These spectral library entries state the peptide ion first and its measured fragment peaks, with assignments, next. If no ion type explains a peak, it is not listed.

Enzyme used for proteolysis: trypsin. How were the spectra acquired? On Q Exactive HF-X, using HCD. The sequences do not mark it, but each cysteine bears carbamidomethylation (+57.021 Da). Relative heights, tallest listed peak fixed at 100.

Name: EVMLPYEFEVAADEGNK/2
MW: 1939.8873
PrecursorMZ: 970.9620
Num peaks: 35
104.055 22 imm(M)
120.083 4 imm(F)
129.104 9 y1-18
136.078 4 imm(Y)
147.115 5 y1
201.126 24 a2
211.110 6 b2-18
211.146 5 internal LP
217.140 10 internal ML-28
229.121 87 b2
233.132 11 internal PY-28
245.136 5 internal ML
261.126 9 internal PY
318.181 6 y3
342.153 31 b3-18
360.163 86 b3
390.171 16 internal PYE
445.256 8 a4
447.222 9 y4
473.250 8 b4
537.242 5 internal PYEF
562.253 9 y5
633.292 14 y6
666.283 8 internal PYEFE
704.331 21 y7
734.843 29 y13^2+
765.354 8 internal PYEFEV
791.382 8 y14^2+
803.398 13 y8
932.440 10 y9
1079.516 19 y10
1208.558 14 y11
1371.622 8 y12
1468.679 100 y13
1581.762 5 y14
Posterior probability: 99%